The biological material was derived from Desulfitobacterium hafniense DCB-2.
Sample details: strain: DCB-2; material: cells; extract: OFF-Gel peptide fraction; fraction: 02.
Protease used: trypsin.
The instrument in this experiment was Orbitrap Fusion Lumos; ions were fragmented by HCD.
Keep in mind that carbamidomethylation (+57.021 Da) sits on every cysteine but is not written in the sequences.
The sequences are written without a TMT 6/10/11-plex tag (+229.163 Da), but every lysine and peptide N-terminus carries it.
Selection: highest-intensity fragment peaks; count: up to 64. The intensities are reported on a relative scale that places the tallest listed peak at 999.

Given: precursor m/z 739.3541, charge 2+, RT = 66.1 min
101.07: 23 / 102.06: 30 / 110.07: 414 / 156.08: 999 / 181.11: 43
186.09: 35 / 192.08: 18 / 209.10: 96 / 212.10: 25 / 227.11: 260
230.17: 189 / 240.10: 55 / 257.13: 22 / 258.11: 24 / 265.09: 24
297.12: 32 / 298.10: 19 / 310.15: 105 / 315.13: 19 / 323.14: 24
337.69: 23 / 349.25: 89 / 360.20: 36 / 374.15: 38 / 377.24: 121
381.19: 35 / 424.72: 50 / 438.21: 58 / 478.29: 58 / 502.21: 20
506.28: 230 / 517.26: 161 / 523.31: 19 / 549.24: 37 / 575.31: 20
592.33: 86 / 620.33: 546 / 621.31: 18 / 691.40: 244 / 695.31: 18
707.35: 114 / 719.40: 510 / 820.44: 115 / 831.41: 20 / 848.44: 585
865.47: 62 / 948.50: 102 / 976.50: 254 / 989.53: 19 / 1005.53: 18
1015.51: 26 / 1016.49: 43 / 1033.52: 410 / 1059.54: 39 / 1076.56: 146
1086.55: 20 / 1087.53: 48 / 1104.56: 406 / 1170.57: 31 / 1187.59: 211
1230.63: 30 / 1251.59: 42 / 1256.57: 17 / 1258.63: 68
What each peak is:
m/z 156.08: y(1) +H
m/z 227.11: y(2) +A
m/z 374.15: y(3) +M[+15.9949]
m/z 502.21: y(5) +GA
m/z 377.24: b(1) +F
m/z 506.28: b(2) +E
m/z 620.33: b(3) +N
m/z 719.40: b(4) +V
m/z 848.44: b(5) +E
m/z 976.50: b(6) +Q
m/z 1033.52: b(7) +G
m/z 1104.56: b(8) +A
m/z 1251.59: b(9) +M[+15.9949]
m/z 209.10: y(2)-H2O
m/z 310.15: y(3)-CH4SO
m/z 381.19: y(4)-CH4SO
m/z 438.21: y(5)-CH4SO
m/z 695.31: y(7)-CH4SO
m/z 831.41: b(5)-NH3
m/z 1015.51: b(7)-H2O
m/z 1016.49: b(7)-NH3
m/z 1086.55: b(8)-H2O
m/z 1087.53: b(8)-NH3
m/z 1187.59: b(9)-CH4SO
m/z 1258.63: b(10)-CH4SO
m/z 349.25: a(1)
m/z 478.29: a(2)
m/z 592.33: a(3)
m/z 691.40: a(4)
m/z 820.44: a(5)
m/z 948.50: a(6)
m/z 1005.53: a(7)
m/z 1076.56: a(8)
m/z 707.35: precursor-CH4SO^2
m/z 186.09: int QG
m/z 240.10: int EQ-H2O
m/z 257.13: int QGA
m/z 258.11: int EQ
m/z 297.12: int EQG-H2O
m/z 315.13: int EQG
m/z 101.07: imm. Q
m/z 102.06: imm. E
m/z 110.07: imm. H
m/z 230.17: whole tag
Proposed sequence: FENVEQGAM[+15.9949]AH
Match confidence: 99%
Chemical formula: C60[13C]4H97N16[15N]O21S
Calculated monoisotopic mass: 1476.6870 Da
Error: +4.5 ppm
Share of listed intensity explained: 91%
Bonds covered: 10 of 10
Source protein: DUF1858 domain-containing protein (Dhaf_1071, B8FZQ7)
Protein positions: 37-47
Organism: Desulfitobacterium hafniense
Measured neutral mass: 1476.694 Da
Termini: one end was not made by the enzyme
Order not fixed by the main ion series: none